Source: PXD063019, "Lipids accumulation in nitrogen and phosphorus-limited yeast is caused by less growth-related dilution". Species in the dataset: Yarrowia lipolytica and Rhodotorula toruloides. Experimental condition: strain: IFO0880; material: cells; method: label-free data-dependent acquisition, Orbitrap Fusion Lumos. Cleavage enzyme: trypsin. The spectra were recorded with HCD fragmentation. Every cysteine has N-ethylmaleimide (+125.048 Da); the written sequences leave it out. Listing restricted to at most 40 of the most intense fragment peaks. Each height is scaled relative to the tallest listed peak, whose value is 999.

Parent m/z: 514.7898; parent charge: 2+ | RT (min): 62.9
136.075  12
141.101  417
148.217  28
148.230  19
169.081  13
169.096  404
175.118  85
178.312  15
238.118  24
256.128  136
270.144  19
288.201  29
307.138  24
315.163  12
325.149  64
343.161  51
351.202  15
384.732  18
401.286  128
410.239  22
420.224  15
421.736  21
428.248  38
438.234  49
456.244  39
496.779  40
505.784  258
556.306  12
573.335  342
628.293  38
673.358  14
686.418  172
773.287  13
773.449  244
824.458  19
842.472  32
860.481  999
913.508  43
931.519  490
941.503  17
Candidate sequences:
1. PASSLGDILR, probability 99%
Modifications: none
Monoisotopic mass: 1027.5662 Da
Error: -1.1 ppm
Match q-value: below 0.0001
Precursor neutral mass: 1027.565 Da
Termini: one end was not made by the enzyme
Explained peaks: y8 860.481, y9 931.519, a2 141.101, b2 169.096, y5 573.335, p-18^2 505.784, y7 773.449, y6 686.418, b3 256.128, y3 401.286, y1 175.118, b4-18 325.149, b4 343.161, b5-18 438.234, y9-18 913.508, b5 456.244, a5 428.248, b7 628.293, y8-18 842.472, y2 288.201, b3-18 238.118, y8-18^2 421.736, y5-17 556.306, a4 315.163